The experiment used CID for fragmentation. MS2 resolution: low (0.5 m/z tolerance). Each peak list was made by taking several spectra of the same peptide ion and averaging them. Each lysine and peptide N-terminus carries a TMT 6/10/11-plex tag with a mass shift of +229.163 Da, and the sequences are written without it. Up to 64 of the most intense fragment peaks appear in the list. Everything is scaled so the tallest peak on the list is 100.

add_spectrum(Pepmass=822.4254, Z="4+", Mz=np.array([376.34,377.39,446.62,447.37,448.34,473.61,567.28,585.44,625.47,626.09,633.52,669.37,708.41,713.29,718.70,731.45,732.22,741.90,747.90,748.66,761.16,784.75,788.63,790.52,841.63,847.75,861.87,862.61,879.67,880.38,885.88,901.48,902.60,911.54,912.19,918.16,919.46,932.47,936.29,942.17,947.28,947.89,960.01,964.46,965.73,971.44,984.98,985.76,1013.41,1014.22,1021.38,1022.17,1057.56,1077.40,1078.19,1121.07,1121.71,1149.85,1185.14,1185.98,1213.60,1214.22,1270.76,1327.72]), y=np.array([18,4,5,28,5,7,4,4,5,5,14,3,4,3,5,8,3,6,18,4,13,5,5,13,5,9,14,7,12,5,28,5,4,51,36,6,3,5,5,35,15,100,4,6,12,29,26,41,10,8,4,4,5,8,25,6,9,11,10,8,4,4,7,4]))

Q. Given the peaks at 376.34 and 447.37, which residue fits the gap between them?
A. The step is 71.03; alanine (A) has residue mass 71.04 and matches it.

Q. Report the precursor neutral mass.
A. The expression (m/z − 1.00728) × 4 evaluates to 3285.672 Da.

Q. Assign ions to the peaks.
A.
| m/z | ion |
|---|---|
| 376.34 | y1 |
| 447.37 | y2 |
| 633.52 | y3 |
| 971.44 | y16++ |
| 625.47 | b9++ |
| 731.45 | b11++ |
| 788.63 | b12++ |
| 911.54 | b14++ |
| 984.98 | b15++ |
| 1149.85 | b19++ |
| 1185.14 | b20++ |
| 1270.76 | b22++ |
| 1327.72 | b23++ |
| 847.75 | y14-H2O++ |
| 861.87 | y21+++ or b13++ |
| 377.39 | y1 M+1 |
| 448.34 | y2 M+1 |

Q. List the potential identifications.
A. TGPYGQIFRPDNFVFGQSGAGNNWAK, 0.99

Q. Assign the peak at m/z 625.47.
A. The signal at m/z 625.47 corresponds to b9++, namely the first 9 residues (TGPYGQIFR), charge 2+.